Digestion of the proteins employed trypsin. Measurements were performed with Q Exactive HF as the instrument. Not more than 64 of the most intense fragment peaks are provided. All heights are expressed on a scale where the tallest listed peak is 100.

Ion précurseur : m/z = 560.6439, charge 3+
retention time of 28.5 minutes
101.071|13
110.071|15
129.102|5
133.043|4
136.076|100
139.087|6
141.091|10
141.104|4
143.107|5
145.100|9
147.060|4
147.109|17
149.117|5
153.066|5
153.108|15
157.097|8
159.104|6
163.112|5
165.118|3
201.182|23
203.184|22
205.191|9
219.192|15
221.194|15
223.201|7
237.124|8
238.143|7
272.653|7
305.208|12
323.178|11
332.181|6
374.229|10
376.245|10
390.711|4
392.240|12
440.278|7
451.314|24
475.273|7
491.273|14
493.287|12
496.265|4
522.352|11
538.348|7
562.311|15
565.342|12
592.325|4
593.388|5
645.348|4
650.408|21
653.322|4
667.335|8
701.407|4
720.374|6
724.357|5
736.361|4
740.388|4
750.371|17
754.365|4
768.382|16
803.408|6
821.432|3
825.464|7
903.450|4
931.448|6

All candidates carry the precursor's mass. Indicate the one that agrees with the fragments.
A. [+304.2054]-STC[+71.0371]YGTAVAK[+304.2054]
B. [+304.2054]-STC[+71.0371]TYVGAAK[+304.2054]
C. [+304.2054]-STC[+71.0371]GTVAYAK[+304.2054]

[+304.2054]-STC[+71.0371]TYVGAAK[+304.2054], choice B. Counting the matched b and y ions gives 5 for A, 9 for B and 6 for C.

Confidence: fairly confident
Ions assigned:
ion	m/z
imm Y	136.076
y1	451.314
y4	650.408
b4-H2O	750.371
b4	768.382
b2	493.287
b1	392.240
cleaved tag	305.208
y2	522.352
b3	667.335
b2-H2O	475.273
b5	931.448
y3	593.388
a4	740.388
a5	903.450